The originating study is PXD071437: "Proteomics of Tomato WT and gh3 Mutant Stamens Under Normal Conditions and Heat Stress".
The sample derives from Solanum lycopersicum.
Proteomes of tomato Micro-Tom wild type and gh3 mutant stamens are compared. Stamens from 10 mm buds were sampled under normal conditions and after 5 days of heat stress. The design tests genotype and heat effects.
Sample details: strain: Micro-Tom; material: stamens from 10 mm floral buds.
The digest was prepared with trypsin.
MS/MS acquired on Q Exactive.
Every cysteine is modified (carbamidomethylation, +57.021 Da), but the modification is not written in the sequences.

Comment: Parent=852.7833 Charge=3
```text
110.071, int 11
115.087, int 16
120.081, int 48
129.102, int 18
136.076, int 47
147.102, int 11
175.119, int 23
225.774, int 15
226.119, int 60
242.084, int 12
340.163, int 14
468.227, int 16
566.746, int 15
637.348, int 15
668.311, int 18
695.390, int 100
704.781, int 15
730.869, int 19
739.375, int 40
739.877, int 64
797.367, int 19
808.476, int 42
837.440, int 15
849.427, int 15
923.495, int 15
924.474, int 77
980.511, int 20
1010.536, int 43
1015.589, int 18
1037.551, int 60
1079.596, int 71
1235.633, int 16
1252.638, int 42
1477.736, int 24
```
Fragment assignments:
mz,ion
175.12,y1 +R
695.39,y5
808.48,y6 +I
923.50,y7 +D
1010.54,y8 +S
1252.64,y10 +NQ
1477.74,y12 +PQ
739.38,y12++
980.51,b9
1079.60,b10 +V
468.23,y3-NH3
730.87,y12-NH3++
849.43,b8-H2O
1015.59,b10-CH4SO
226.12,int. PQ
340.16,int. PQN
110.07,imm(H)
120.08,imm(F)
136.08,imm(Y)
739.88,y12++ iso1
Assignment: APHLM[+15.9949]ISTLVPQNQSDIPIYFR (prob. 0.90)
Modified residues: oxidation on M5
Formula: C116H182N30O33S
Calculated monoisotopic mass: 2555.3206 Da
Precursor mass error: +2.9 ppm
Intensity explained: 69%
Taxon: Solanum lycopersicum
Observed mass: 2555.328 Da
Looks chimeric with: M[+15.9949]VHNGIEYGDM[+15.9949]QLISEAYDVLK/3 at m/z 853.07, with b7 797.37, y7 837.44, y8 924.47, y9 1037.55